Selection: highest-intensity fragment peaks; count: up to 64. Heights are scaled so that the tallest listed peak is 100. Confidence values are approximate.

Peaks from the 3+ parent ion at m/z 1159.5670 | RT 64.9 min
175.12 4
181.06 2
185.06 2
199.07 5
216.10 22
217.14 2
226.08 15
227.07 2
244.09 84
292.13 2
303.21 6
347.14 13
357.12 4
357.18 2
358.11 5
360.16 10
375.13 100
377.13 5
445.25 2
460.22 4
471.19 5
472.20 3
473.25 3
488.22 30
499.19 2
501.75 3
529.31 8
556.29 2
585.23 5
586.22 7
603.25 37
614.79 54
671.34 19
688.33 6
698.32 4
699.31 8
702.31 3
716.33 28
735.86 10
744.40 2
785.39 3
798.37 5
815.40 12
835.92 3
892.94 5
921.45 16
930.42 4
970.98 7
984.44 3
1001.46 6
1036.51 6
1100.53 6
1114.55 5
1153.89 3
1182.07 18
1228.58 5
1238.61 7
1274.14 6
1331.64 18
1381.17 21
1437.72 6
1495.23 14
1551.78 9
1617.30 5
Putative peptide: NEMLDIVDAIYQMVGNTVELPEEENTPEKR
Assignment confidence: 0.90
Backbone bonds with an ion: 24 of 29
From protein: Neuronal calcium sensor 1 (NCS1, P62166)
Precursor neutral mass: 3475.679 Da
Peaks accounted for: {"375.13": "b3", "244.09": "b2", "614.79": "y10²⁺", "603.25": "b5", "488.22": "b4", "716.33": "b6", "216.10": "a2", "1381.17": "y24²⁺", "671.34": "y11²⁺", "1331.64": "y23²⁺", "1182.07": "y20²⁺", "921.45": "y16²⁺", "226.08": "b2-H2O", "1495.23": "y26²⁺", "347.14": "a3", "815.40": "b7", "735.86": "y12²⁺", "360.16": "int MLD", "1551.78": "y27²⁺", "529.31": "y4", "699.31": "b6-NH3", "1238.61": "y21²⁺", "586.22": "b5-NH3", "970.98": "y17²⁺", "1274.14": "y22²⁺", "303.21": "y2", "688.33": "a6", "1100.53": "y19²⁺", "1036.51": "y18²⁺", "1437.72": "y25²⁺", "1001.46": "b9", "358.11": "b3-NH3", "1228.58": "y10", "798.37": "b7-NH3", "1114.55": "b10", "471.19": "b4-NH3", "1617.30": "y28²⁺", "892.94": "y15²⁺", "175.12": "y1", "357.12": "b3-H2O", "460.22": "a4", "930.42": "b8", "698.32": "b6-H2O", "785.39": "y13²⁺", "984.44": "b9-NH3", "835.92": "y14²⁺", "501.75": "y8²⁺", "1153.89": "precursor-NH3³⁺", "292.13": "int YQ", "744.40": "y6", "227.07": "b2-NH3"}

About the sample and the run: Species: Homo sapiens. Peptides were produced with trypsin as the protease. Fragment ions were generated by HCD.